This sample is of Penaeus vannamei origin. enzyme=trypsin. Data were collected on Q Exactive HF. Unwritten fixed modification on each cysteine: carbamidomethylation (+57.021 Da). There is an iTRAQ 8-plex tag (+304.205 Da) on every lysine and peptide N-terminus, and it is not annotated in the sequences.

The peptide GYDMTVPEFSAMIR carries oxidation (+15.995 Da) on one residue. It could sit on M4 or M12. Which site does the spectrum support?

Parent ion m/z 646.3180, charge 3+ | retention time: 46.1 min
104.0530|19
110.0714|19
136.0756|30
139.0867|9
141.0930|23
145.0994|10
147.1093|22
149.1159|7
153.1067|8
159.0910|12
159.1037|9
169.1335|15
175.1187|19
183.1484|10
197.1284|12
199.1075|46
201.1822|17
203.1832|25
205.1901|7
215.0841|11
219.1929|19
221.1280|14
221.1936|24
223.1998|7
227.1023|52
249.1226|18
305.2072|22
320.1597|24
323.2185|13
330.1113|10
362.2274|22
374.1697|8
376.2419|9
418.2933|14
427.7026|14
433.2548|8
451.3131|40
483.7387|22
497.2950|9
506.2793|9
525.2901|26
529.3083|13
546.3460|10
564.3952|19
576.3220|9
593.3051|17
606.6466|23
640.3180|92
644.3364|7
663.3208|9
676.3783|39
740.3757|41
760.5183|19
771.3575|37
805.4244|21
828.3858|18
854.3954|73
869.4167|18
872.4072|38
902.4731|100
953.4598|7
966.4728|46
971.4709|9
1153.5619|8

M12 fits y6 at 740.3757, b5 at 872.4072 and y8 at 966.4728; the alternative, M4, fails to. The modification is on M12: GYDMTVPEFSAM(ox)IR.

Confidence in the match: 0.99
Matched peaks: 902.4731 [y8-CH4SO]; 640.3180 [b3]; 854.3954 [b5-H2O]; 966.4728 [y8]; 740.3757 [y6]; 676.3783 [y6-CH4SO]; 872.4072 [b5]; 771.3575 [b4]; 136.0756 [immonium Y]; 525.2901 [b2]; 483.7387 [y8++]; 362.2274 [b1]; 175.1187 [y1]; 104.0530 [immonium M]; 869.4167 [y7]; 593.3051 [y5]; 529.3083 [y5-CH4SO]; 971.4709 [b6]; 506.2793 [y4]; 497.2950 [a2]; 374.1697 [PEF internal]; 953.4598 [b6-H2O]